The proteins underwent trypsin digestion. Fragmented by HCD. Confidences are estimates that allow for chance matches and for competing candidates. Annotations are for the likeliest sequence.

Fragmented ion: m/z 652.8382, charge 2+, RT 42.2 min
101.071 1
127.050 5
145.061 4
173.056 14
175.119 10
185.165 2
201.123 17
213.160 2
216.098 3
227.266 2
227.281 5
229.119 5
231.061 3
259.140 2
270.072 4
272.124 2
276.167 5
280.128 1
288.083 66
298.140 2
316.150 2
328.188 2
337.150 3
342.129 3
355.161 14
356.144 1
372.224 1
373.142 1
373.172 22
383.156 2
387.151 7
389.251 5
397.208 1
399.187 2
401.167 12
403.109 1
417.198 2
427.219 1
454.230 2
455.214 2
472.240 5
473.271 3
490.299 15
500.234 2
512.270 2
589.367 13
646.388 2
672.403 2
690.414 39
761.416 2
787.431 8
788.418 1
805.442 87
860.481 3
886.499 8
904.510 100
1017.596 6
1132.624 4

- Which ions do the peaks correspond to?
  175.119 = y1 +R; 276.167 = y2 +T; 389.251 = y3 +L; 490.299 = y4 +T; 589.367 = y5 +V; 690.414 = y6 +T; 805.442 = y7 +D; 904.510 = y8 +V; 1017.596 = y9 +I; 1132.624 = y10 +D; 173.056 = b2 +GD; 288.083 = b3 +D; 401.167 = b4 +I; 500.234 = b5 +V; 259.140 = y2-NH3; 372.224 = y3-NH3; 473.271 = y4-NH3; 672.403 = y6-H2O; 787.431 = y7-H2O; 788.418 = y7-NH3; 886.499 = y8-H2O; 270.072 = b3-H2O; 383.156 = b4-H2O; 145.061 = a2; 373.172 = a4; 472.240 = a5; 185.165 = int(IV-CO); 201.123 = int(TV); 213.160 = int(IV); 229.119 = int(DI); 231.061 = int(DD); 298.140 = int(VDT-H2O); 316.150 = int(VDT); 328.188 = int(DIV); 417.198 = int(DTVT)

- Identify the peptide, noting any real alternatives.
  * GDDIVDTVTLTR 0.99